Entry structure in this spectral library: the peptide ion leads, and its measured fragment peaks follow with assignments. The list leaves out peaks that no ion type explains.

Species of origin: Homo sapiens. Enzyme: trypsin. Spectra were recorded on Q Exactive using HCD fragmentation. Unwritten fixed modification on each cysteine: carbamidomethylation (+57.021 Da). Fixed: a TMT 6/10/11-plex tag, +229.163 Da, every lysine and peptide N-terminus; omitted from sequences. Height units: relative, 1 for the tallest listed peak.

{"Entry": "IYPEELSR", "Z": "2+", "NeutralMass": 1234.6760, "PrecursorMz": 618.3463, "peak_list": [[136.0755, 0.055, "imm Y"], [158.0925, 0.117, "y1-17"], [175.1189, 0.320, "y1"], [227.1029, 0.110, "int PE"], [230.1702, 1.000, "tag ion"], [245.1244, 0.118, "y2-17"], [315.2593, 0.293, "a1"], [343.2542, 0.431, "b1"], [356.1453, 0.166, "int PEE"], [357.2239, 0.047, "y3-18"], [375.2349, 0.156, "y3"], [469.2288, 0.077, "int PEEL"], [478.3228, 0.083, "a2"], [486.2666, 0.054, "y4-18"], [504.2773, 0.190, "y4"], [506.3176, 0.485, "b2"], [519.2072, 0.050, "int YPEE"], [609.3406, 0.068, "precursor-18^2+"], [713.3478, 0.065, "y6-17"], [730.3726, 0.277, "y6"], [732.4128, 0.251, "b4"], [833.4581, 0.120, "a5"], [861.4556, 0.344, "b5"], [875.4236, 0.047, "y7-18"], [876.4120, 0.048, "y7-17"], [893.4352, 0.293, "y7"], [974.5367, 0.044, "b6"]]}
Confidence: 0.99